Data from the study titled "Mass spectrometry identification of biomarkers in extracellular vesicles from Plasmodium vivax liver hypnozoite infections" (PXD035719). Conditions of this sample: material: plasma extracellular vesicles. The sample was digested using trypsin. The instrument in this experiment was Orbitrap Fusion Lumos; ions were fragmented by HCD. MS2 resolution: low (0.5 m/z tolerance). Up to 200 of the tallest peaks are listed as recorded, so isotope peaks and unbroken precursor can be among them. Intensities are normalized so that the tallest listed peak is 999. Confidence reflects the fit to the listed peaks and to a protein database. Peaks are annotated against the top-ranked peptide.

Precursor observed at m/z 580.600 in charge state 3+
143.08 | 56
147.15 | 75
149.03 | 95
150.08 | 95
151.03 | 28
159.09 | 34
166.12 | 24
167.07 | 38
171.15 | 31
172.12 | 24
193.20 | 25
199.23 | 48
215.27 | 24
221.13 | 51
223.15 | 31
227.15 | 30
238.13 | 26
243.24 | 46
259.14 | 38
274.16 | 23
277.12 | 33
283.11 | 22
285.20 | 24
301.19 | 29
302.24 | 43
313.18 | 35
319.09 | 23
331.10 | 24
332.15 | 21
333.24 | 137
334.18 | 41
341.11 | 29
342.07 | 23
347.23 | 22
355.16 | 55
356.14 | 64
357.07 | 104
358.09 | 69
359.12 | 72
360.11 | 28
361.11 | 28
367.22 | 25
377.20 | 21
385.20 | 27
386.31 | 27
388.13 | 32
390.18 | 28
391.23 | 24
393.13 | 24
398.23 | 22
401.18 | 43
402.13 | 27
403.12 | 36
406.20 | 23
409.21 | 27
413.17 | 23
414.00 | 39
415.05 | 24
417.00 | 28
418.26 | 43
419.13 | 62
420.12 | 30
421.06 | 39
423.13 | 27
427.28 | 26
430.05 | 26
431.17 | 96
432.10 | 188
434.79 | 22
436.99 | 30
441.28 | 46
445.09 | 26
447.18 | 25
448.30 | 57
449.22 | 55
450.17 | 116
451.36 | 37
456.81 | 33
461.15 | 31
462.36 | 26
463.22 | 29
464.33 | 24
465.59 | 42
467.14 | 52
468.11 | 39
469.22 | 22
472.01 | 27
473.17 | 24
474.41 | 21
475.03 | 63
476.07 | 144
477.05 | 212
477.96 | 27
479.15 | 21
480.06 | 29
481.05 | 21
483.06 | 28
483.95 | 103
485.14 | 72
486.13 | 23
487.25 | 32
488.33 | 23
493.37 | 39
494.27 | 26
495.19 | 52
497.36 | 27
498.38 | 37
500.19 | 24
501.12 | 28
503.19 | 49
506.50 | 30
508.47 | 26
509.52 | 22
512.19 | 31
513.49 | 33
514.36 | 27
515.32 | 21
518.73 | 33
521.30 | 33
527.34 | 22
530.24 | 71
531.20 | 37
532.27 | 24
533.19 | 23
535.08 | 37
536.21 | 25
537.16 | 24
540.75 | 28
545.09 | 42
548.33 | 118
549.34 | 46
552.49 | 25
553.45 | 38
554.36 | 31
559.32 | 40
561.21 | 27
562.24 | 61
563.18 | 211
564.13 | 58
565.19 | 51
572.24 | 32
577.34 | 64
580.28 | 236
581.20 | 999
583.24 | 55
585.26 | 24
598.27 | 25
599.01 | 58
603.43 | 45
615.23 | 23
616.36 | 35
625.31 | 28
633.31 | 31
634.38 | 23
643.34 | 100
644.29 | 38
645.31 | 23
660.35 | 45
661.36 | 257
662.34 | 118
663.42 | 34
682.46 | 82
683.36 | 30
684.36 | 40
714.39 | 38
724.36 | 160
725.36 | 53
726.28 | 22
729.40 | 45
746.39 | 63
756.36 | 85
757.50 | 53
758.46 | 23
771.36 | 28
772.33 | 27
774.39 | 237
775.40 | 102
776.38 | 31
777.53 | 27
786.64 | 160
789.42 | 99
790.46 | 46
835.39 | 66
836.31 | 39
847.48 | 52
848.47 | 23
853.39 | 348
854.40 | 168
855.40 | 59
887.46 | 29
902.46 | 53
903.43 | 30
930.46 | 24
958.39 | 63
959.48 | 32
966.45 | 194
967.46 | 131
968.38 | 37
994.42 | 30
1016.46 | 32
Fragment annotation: 147.15 is y1; 333.24 is y2; 448.30 is y3; 577.34 is y4; 724.36 is y5; 853.39 is y6; 966.45 is y7; 483.95 is y7++; 221.13 is b2; 419.13 is b4; 548.33 is b5; 774.39 is b7; 887.46 is b8; 1016.46 is b9; 559.32 is y4-H2O; 835.39 is y6-H2O; 401.18 is b4-H2O; 530.24 is b5-H2O; 643.34 is b6-H2O; 661.36 is b6 or y10++; 159.09 is immonium W; 549.34 is b5 13C; 644.29 is b6-H2O 13C; 725.36 is y5 13C; 775.40 is b7 13C; 854.40 is y6 13C; 967.46 is y7 13C
Plausible peptides: {"M(+31.99)GPTELLIEM(+15.99)EDWK": "85%"}
Molecular formula: C75H118N16O27S2 | Calculated mass: 1738.7794 Da | Intensity explained: 25% | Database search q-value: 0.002 | Measured neutral mass: 1738.778 Da